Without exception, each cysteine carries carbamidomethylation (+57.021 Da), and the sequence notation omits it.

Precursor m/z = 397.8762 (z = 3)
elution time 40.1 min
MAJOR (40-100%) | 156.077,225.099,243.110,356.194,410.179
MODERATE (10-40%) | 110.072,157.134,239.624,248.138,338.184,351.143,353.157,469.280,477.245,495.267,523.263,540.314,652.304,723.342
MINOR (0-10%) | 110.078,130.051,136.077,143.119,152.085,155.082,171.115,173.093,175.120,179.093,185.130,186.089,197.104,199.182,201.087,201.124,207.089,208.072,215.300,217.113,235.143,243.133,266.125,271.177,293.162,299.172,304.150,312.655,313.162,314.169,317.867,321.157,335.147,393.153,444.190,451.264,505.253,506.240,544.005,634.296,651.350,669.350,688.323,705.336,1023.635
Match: SHQGLEALLSH
Chance of being right: 0.99
Calculated monoisotopic mass: 1190.6044 Da; Mass error: +2.0 ppm; Backbone bonds with an ion: 9 of 10; Neutral mass: 1190.607 Da; Stretches of unproven order: S1-H2
What each peak is: y1+ 156.077, y2+ 243.110, b2+ 225.099, y3+ 356.194, b4+ 410.179, immonium H 110.072, b5+ 523.263, y4+ 469.280, b6+ 652.304, y5+ 540.314, b3+ 353.157, b7+ 723.342, a5+ 495.267, int AL-CO 157.134, y3-H2O+ 338.184, y6-H2O+ 651.350, y4++ 235.143, int AL 185.130, b5-NH3+ 506.240, b3-H2O+ 335.147, a2+ 197.104, b2-H2O+ 207.089, b5-H2O+ 505.253, int LE 243.133, b4-NH3+ 393.153, int HQ 266.125, int QGL 299.172, b6-H2O+ 634.296, int EA 201.087, int LS 201.124, b7-H2O+ 705.336, y4-H2O+ 451.264, int EA-CO 173.093, int QG 186.089, int GL 171.115, int LEA 314.169, int GL-CO 143.119

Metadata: Species of origin: Homo sapiens. Fragmented using HCD.